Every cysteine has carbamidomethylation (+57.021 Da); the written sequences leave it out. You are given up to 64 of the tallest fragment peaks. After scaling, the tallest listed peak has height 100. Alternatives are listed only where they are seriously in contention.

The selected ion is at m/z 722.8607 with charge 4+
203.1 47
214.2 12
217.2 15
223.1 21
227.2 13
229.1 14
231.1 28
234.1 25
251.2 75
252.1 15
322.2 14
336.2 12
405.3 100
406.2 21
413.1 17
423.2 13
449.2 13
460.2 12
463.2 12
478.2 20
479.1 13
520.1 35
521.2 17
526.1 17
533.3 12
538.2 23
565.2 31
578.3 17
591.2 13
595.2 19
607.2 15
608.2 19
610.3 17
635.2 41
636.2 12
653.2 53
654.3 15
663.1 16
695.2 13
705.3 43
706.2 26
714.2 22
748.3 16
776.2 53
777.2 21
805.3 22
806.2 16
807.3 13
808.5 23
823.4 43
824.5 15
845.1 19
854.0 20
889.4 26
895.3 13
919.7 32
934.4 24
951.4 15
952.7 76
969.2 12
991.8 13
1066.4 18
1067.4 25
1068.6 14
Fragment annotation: 223.1 a2, 251.2 b2, 322.2 y2, 423.2 y3, 538.2 y4, 653.2 y5, 654.3 y5 M+1, 663.1 b6, 705.3 y19+++, 776.2 b7, 777.2 b7 M+1, 823.4 y7, 824.5 y7 M+1, 845.1 b16-H2O++, 854.0 b16++, 889.4 b8, 919.7 b17++, 934.4 y8-H2O, 952.7 y8, 969.2 b18++
Sequence: LHPEADLISGDVKPFSMVEGLDDTFR - very high
Molecular formula: C128H198N32O42S
Error: +2.6 ppm
Share of listed intensity explained: 40%
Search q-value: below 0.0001
Source protein: D-aminopeptidase (dppA, P26902)
Observed mass: 2887.414 Da
Residues the ladder does not order: L1-H2, P3-D6, S9-S16, G20-L21, F25-R26

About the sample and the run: The sample was prepared from Bacillus subtilis subsp. subtilis NCIB 3610 = ATCC 6051 = DSM 10. enzyme=trypsin. Tandem mass spectra were obtained by HCD. Expect fragment mass errors of up to 0.5 m/z.